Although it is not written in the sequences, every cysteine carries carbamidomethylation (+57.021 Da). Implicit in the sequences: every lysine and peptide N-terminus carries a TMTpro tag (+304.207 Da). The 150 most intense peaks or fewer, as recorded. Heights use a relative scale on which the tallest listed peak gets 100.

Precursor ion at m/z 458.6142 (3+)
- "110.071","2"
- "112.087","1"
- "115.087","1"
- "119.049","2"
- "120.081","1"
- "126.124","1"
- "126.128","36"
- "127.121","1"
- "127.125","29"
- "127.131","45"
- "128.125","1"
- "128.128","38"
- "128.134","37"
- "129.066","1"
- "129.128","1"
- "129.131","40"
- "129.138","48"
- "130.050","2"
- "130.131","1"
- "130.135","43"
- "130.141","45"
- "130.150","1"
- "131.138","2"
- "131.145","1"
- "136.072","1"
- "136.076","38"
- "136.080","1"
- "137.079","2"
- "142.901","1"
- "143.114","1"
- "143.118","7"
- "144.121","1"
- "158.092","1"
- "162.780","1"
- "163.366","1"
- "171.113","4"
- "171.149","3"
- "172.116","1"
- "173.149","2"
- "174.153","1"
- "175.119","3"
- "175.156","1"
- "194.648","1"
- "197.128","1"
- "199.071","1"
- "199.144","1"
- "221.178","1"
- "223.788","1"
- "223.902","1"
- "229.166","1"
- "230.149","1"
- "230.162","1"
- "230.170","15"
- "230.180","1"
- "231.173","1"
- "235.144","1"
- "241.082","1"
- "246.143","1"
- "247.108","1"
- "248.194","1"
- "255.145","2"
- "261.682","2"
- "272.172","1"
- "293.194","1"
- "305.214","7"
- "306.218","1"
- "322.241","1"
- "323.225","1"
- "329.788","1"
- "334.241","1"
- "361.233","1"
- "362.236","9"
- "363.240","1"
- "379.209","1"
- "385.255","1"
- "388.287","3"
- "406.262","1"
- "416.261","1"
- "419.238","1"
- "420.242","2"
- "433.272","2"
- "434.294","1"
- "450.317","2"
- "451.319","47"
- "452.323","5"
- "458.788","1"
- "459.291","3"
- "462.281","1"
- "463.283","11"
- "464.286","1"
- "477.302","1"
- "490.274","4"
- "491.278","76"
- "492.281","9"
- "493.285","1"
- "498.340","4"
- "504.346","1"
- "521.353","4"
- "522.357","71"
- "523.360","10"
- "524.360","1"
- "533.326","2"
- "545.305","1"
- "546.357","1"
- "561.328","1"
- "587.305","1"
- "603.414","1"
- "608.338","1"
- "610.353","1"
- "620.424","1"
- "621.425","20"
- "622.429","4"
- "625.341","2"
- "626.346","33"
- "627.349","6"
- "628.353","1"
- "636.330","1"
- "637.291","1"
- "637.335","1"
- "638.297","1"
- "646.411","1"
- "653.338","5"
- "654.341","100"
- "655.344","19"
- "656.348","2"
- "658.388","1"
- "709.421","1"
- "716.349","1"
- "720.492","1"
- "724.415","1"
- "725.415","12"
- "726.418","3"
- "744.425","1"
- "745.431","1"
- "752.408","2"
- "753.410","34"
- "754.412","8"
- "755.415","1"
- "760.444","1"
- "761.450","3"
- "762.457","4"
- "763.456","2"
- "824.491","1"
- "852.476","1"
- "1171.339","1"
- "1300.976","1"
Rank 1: GEYVVAK (almost certain, 99%)
Elemental formula: C51[13C]14H106N10[15N]4O17; Theoretical neutral mass: 1372.8211 Da; Mass error: -0.3 ppm; Matched intensity: 90%; Cleavages seen: 6 of 6; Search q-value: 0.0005; Observed mass: 1372.821 Da; Order not shown by the fragments: none
Peaks accounted for: 126.12 tag reporter; 126.13 tag reporter; 127.12 tag reporter; 127.13 tag reporter; 127.13 tag reporter; 128.13 tag reporter; 128.13 tag reporter; 128.13 tag reporter; 129.13 tag reporter; 129.13 tag reporter; 129.14 tag reporter; 130.13 tag reporter; 130.14 tag reporter; 130.14 tag reporter; 131.14 tag reporter; 131.15 tag reporter; 136.08 imm. Y; 137.08 imm. Y isotope; 143.12 internal VA-CO; 144.12 internal VA-CO isotope; 171.11 internal VA; 171.15 internal VV-CO; 172.12 internal VA isotope; 199.14 internal VV; 261.68 y2++; 305.21 whole tag; 306.22 whole tag isotope; 334.24 a1; 362.24 b1; 363.24 b1 isotope; 434.29 y1-NH3; 451.32 y1; 452.32 y1 isotope; 463.28 a2; 464.29 a2 isotope; 491.28 b2; 492.28 b2 isotope; 493.29 b2 2nd isotope; 504.35 y2-H2O; 522.36 y2; 523.36 y2 isotope; 524.36 y2 2nd isotope; 603.41 y3-H2O; 621.43 y3; 622.43 y3 isotope; 626.35 a3; 627.35 a3 isotope; 628.35 a3 2nd isotope; 636.33 b3-H2O; 637.34 b3-H2O isotope; 654.34 b3; 655.34 b3 isotope; 656.35 b3 2nd isotope; 720.49 y4; 725.42 a4; 726.42 a4 isotope; 753.41 b4; 754.41 b4 isotope; 755.42 b4 2nd isotope; 852.48 b5

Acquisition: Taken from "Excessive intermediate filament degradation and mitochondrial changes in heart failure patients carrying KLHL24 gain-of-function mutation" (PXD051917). Species sampled: Homo sapiens. enzyme=trypsin. Fragmentation: HCD; instrument: Orbitrap Exploris 480.